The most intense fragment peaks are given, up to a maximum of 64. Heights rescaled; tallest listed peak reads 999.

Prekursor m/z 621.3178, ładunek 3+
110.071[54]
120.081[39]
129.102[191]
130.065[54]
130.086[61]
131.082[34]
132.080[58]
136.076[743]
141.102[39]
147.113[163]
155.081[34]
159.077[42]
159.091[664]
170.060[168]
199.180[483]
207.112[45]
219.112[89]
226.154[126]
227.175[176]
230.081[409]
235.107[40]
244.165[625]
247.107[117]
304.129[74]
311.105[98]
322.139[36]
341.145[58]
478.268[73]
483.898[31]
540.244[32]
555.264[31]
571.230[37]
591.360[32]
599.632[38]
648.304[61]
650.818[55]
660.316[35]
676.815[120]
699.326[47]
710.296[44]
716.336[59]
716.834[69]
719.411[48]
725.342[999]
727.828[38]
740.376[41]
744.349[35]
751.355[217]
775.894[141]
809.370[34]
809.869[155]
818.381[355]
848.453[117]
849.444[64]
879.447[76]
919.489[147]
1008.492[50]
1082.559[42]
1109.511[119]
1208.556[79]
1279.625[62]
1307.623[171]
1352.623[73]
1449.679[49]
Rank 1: IIWPGGETEKPRGYQM
Probability: 90%
Modifications: none
Theoretical neutral mass: 1860.9193 Da
Precursor error: +6.6 ppm
Intensity explained: 54%
Bonds covered: 7 of 15
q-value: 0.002
Species: Homo sapiens
Measured neutral mass: 1860.932 Da
Cleavage: one end was not made by the enzyme
Order taken from the database: G6-T8, P11-M16
Identified fragments:
136.076 → imm(Y)
155.081 → internal PG
159.091 → imm(W)
199.180 → a2
226.154 → internal KP
227.175 → b2
341.145 → internal PGGE
483.898 → y13^3
648.304 → y11^2
676.815 → y12^2
716.336 → y13-H2O^2
716.834 → y13-NH3^2
725.342 → y13^2
751.355 → y6
809.370 → y14-H2O^2
809.869 → y14-NH3^2
818.381 → y14^2
879.447 → y7
1008.492 → y8
1352.623 → y12
1449.679 → y13

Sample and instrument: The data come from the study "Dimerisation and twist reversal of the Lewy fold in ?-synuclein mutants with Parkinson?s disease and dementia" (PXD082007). Sample species: Homo sapiens. Sample conditions: material: brain; extract: sarkosyl-insoluble fraction; clinical group: Parkinson's disease; method: label-free LC-MS/MS, Q Exactive Plus. Protease: trypsin. Precursors were fragmented using HCD.